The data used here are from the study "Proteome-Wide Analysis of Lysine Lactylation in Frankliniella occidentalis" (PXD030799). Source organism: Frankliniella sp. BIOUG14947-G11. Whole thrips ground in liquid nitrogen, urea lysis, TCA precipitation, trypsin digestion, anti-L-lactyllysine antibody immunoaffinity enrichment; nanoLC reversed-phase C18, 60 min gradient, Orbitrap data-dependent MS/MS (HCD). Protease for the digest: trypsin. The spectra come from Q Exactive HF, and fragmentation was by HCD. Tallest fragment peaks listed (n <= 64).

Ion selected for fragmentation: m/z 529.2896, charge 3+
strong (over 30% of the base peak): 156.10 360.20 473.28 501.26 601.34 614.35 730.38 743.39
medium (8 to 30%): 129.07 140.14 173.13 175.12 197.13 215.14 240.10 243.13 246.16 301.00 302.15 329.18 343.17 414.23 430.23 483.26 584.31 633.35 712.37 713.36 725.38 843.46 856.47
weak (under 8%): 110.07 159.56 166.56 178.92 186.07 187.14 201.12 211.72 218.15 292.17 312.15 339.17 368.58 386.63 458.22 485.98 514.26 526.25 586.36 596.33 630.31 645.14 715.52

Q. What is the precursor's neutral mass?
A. 1584.847 Da. Working: subtract the proton mass 1.00728 from the m/z, then multiply by 3.

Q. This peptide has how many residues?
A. The peptide is 13 residues long.

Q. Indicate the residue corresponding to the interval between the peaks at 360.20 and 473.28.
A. Difference 113.08, in line with leucine or isoleucine (L/I) (residue mass 113.08).

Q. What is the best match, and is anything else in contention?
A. K[Lactyl]QTAIEIEQLNAR, probability 90%

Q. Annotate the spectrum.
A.
y6 730.38
y5 601.34
y4 473.28
b6 743.39
y3 360.20
b4 501.26
b5 614.35
y7 843.46
b2 329.18
a1 173.13
y1 175.12
int. IE-CO 215.14
y5-NH3 584.31
int. IE 243.13
y6-H2O 712.37
b3 430.23
y3-NH3 343.17
y6-NH3 713.36
b4-H2O 483.26
b6-H2O 725.38
y2 246.16
b7 856.47
int. QTAI 414.23
a5 586.36
b2-NH3 312.15
b5-H2O 596.33

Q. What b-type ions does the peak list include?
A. b2, b3, b4, b5, b6 and b7.

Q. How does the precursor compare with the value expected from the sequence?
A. Theoretical m/z 529.2897; mass error -0.1 ppm.